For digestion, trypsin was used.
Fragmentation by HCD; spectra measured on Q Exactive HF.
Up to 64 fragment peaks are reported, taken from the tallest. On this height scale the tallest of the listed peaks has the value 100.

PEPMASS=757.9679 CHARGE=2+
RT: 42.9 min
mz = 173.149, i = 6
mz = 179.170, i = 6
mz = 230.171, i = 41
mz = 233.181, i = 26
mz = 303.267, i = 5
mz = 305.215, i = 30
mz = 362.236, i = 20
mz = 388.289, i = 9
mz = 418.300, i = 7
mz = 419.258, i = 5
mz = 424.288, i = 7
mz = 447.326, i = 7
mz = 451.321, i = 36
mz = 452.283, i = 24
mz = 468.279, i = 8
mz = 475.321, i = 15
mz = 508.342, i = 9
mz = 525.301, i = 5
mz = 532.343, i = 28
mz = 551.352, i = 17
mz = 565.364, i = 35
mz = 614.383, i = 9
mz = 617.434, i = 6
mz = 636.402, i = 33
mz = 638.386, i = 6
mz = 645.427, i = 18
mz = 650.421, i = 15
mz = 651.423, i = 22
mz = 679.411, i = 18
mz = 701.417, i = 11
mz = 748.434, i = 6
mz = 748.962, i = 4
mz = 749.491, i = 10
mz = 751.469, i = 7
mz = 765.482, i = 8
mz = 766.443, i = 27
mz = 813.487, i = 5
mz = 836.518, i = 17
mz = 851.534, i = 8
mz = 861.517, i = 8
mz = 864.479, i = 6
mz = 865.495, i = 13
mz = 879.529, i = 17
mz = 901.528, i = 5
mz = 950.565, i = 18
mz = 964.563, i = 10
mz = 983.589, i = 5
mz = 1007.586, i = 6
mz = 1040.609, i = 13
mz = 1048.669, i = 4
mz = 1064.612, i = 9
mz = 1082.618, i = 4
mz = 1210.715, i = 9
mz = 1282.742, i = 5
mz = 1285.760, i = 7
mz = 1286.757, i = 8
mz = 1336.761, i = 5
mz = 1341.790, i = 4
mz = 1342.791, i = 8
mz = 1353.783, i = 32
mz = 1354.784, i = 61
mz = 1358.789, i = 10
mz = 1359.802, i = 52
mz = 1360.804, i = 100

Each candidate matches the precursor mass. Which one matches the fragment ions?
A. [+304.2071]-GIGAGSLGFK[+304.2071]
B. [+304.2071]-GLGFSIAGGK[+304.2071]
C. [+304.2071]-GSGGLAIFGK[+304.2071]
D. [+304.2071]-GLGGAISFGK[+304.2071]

Choice B, [+304.2071]-GLGFSIAGGK[+304.2071]. A count of matched b and y ions gives 7 for A, 17 for B, 5 for C and 9 for D.

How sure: 0.99
Interpreted peaks:
  305.22 whole tag
  362.24 b1
  447.33 a2
  451.32 y1
  475.32 b2
  508.34 y2
  532.34 b3
  565.36 y3
  636.40 y4
  679.41 b4
  748.43 b5-H2O
  748.96 p-H2O(2+)
  749.49 y5
  766.44 b5
  836.52 y6
  851.53 a6
  861.52 b6-H2O
  879.53 b6
  950.57 b7
  983.59 y7
  1007.59 b8
  1040.61 y8
  1064.61 b9